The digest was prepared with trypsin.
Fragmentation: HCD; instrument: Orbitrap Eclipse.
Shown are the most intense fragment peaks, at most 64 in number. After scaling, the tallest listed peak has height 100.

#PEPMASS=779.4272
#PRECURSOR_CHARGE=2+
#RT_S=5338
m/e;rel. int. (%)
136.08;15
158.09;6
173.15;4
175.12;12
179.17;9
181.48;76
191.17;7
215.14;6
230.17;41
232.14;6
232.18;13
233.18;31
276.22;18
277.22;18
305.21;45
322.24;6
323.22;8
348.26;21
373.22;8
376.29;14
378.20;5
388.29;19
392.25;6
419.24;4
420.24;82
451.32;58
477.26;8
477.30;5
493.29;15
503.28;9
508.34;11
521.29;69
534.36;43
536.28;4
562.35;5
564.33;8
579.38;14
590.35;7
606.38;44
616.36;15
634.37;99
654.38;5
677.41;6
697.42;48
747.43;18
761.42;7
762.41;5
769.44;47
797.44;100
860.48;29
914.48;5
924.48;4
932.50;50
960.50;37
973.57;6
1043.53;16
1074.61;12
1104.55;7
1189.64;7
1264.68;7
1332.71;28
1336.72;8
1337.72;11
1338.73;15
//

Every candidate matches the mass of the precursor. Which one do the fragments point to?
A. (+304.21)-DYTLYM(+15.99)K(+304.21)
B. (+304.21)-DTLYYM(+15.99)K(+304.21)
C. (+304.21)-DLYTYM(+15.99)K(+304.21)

B; (+304.21)-DTLYYM(+15.99)K(+304.21).

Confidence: 99%
Peaks accounted for: 451.32 y1 | 761.42 y3 | 924.48 y4 | 420.24 b1 | 521.29 b2 | 634.37 b3 | 797.44 b4 | 960.50 b5 | 534.36 y2-CH4SO | 697.42 y3-CH4SO | 860.48 y4-CH4SO | 973.57 y5-CH4SO | 1074.61 y6-CH4SO | 503.28 b2-H2O | 616.36 b3-H2O | 1043.53 b6-CH4SO | 392.25 a1 | 493.29 a2 | 606.38 a3 | 769.44 a4 | 932.50 a5 | 747.43 parent-CH4SO++ | 215.14 TL internal | 378.20 TLY internal | 136.08 imm. Y | 305.21 whole tag